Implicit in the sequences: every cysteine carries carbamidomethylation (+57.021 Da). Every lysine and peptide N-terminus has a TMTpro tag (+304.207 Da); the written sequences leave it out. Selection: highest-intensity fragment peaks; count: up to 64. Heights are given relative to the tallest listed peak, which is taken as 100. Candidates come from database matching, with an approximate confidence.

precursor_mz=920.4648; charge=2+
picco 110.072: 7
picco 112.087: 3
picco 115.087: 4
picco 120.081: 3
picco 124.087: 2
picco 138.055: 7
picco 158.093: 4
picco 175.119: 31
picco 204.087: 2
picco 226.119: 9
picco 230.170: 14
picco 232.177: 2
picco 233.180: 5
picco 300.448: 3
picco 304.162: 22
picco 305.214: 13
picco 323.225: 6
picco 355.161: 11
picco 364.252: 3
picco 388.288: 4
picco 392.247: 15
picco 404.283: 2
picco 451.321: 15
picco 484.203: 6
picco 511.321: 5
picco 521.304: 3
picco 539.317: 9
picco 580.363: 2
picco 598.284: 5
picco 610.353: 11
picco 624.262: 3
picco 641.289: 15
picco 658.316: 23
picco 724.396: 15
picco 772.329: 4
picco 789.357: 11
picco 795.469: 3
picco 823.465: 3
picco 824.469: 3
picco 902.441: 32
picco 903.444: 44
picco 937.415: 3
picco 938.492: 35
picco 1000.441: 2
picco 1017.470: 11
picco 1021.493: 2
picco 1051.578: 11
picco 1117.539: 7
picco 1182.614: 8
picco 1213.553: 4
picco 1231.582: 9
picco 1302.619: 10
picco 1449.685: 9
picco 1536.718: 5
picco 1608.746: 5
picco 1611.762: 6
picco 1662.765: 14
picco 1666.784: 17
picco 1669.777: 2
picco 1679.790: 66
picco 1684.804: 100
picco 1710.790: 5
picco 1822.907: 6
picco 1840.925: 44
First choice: SFANVDIMPQEER
Confidence: 99%
Modified residues: only the fixed ones | Elemental formula: C73[13C]7H127N19[15N]2O26S | Theoretical neutral mass: 1838.9157 Da | Intensity explained: 42% | Protein match: Isoform 6 of Titin (TTN, Q8WZ42-6) | Protein positions: 5266-5278 | Residues the ladder does not order: P9-E11
Peak identities: 112.087 [Imm-R-NH3], 120.081 [Imm-F], 158.093 [y1-NH3], 175.119 [y1], 304.162 [y2], 305.214 [whole tag], 355.161 [int(PQE)], 364.252 [a1], 392.247 [b1], 484.203 [int(PQEE)], 511.321 [a2], 521.304 [b2-H2O], 539.317 [b2], 610.353 [b3], 641.289 [y5-NH3], 658.316 [y5], 724.396 [b4], 772.329 [y6-NH3], 789.357 [y6], 795.469 [a5], 823.465 [b5], 824.469 [b5 isotope], 902.441 [y7], 938.492 [b6], 1000.441 [y8-NH3], 1017.470 [y8], 1051.578 [b7], 1182.614 [b8], 1213.553 [y10-NH3]

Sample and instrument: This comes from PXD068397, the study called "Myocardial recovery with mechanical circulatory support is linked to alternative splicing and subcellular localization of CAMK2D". Organism(s): Homo sapiens. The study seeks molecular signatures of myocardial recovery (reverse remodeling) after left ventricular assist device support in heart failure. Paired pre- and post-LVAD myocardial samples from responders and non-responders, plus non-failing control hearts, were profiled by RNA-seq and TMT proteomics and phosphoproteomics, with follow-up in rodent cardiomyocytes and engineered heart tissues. Protease: trypsin. Spectra from Q Exactive HF-X. Note that fragments of known charge are reported as if singly charged.